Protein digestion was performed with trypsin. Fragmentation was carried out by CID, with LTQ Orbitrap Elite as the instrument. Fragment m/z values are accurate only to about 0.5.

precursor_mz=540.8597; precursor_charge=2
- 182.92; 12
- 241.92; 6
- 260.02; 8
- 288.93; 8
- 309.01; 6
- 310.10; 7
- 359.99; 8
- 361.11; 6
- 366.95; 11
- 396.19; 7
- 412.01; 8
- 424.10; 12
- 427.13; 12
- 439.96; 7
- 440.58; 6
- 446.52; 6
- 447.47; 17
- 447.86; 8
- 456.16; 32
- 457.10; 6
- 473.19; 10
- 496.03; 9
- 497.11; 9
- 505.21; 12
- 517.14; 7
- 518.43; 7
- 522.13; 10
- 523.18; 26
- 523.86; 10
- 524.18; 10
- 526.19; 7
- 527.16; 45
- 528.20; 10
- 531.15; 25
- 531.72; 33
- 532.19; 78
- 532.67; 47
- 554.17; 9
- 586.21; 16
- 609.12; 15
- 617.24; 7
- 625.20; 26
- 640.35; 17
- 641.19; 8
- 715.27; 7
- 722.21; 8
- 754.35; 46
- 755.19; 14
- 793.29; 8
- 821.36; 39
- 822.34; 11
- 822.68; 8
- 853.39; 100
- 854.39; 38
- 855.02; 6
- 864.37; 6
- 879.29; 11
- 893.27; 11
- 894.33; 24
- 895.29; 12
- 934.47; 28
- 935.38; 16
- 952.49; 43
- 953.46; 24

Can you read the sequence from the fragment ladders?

The 2+ precursor at m/z 540.8597 corresponds to a neutral mass of 1079.705 Da.

The y series goes from the C-terminus, and its starting value is water plus a proton (19.018):
y2 260.02: +241.00 = a gap that fits K/Q + L/I (order open)
y4 456.16: +196.14 = a gap that fits P + V (order open)
y5 527.16: +71.00 = A
y6 640.35: +113.19 = L/I
y7 754.35: +114.00 = N
y8 853.39: +99.04 = V
y9 952.49: +99.10 = V
Step from the final y ion to the whole peptide (MH+): 128.22 = K/Q

b ladder as read from the N-terminus, with a proton (1.007) as the base:
b(n) 554.17: +553.16 = a gap, left open
b(n) 625.20: +71.03 = A
b(n) 722.21: +97.01 = P
b(n) 821.36: +99.15 = V
b(n) 934.47: +113.11 = L/I
Interval from the last b ion to the full peptide (MH+ less H2O): 128.23 = K/Q

Answer: the peptide is KVVNLAPVLK, with calculated mass 1079.707 Da. The masses do not tell L from I or K from Q, so that choice is not read from the ladders.

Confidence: 0.99
Interpreted peaks: y2 = 260.02, b3-H2O = 309.01, b3-NH3 = 310.10, b4-NH3 = 424.10, y8++ = 427.13, y4 = 456.16, y4 isotope = 457.10, a5 = 526.19, y5 = 527.16, y5 isotope = 528.20, parent-H2O++ = 532.19, parent-NH3++ = 532.67, b5 = 554.17, b6 = 625.20, y6 = 640.35, y6 isotope = 641.19, b7 = 722.21, y7 = 754.35, y7 isotope = 755.19, a8 = 793.29, b8 = 821.36, b8 isotope = 822.34, y8 = 853.39, y8 isotope = 854.39, b9 = 934.47, b9 isotope = 935.38, y9 = 952.49, y9 isotope = 953.46